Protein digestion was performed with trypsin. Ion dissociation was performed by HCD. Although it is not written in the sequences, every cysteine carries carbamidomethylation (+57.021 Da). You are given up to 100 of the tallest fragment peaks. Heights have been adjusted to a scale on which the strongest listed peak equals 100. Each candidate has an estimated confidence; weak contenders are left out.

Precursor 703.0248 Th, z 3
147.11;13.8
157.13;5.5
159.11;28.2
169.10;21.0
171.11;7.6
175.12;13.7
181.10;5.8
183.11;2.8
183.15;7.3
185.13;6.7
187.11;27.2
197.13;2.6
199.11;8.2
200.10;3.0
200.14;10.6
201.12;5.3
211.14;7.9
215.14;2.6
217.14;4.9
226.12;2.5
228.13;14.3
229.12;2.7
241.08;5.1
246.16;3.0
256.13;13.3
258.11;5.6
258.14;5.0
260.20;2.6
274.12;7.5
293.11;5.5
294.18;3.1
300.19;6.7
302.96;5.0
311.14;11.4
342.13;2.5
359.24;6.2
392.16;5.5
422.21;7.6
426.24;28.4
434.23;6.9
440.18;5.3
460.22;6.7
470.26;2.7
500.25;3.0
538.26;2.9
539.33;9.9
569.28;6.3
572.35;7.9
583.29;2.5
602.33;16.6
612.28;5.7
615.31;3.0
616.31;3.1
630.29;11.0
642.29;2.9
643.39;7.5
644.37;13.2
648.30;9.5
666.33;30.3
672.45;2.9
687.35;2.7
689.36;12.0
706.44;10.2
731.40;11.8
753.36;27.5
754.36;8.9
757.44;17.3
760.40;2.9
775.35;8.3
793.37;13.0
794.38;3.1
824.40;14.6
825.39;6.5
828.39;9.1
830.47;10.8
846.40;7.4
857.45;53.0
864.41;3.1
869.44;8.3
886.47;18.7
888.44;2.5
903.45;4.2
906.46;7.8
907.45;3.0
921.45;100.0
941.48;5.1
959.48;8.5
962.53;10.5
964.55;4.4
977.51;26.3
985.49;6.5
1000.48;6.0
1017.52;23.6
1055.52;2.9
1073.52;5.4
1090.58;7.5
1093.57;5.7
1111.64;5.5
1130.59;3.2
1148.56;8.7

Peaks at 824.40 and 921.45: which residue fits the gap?
The gap equals 97.05 and corresponds to proline (P), which has a residue mass of 97.05.

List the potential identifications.
SVLCSTPTINIPASPFM[Oxidation]QK
Posterior probability: 0.99
Next best: none close

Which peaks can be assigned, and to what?
- 147.11: y1 +K
- 422.21: y3 +M[Oxidation]Q
- 569.28: y4 +F
- 666.33: y5 +P
- 753.36: y6 +S
- 824.40: y7 +A
- 921.45: y8 +P
- 187.11: b2 +SV
- 300.19: b3 +L
- 460.22: b4 +C
- 648.30: b6 +ST
- 846.40: b8 +PT
- 959.48: b9 +I
- 1073.52: b10 +N
- 258.14: y2-NH3
- 602.33: y5-CH4SO
- 689.36: y6-CH4SO
- 760.40: y7-CH4SO
- 857.45: y8-CH4SO
- 169.10: b2-H2O
- 630.29: b6-H2O
- 828.39: b8-H2O
- 941.48: b9-H2O
- 1055.52: b10-H2O
- 159.11: a2
- 256.13: int. PAS
- 392.16: int. PFM[Oxidation]
- 426.24: int. PTIN
- 500.25: int. PASPF

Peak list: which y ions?
y1, y3, y4, y5, y6, y7 and y8.

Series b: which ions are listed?
b2, b3, b4, b6, b8, b9 and b10.

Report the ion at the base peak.
Ion: y8. m/z: 921.45. Corresponds to the last 8 residues (PASPFMQK), charge 1+.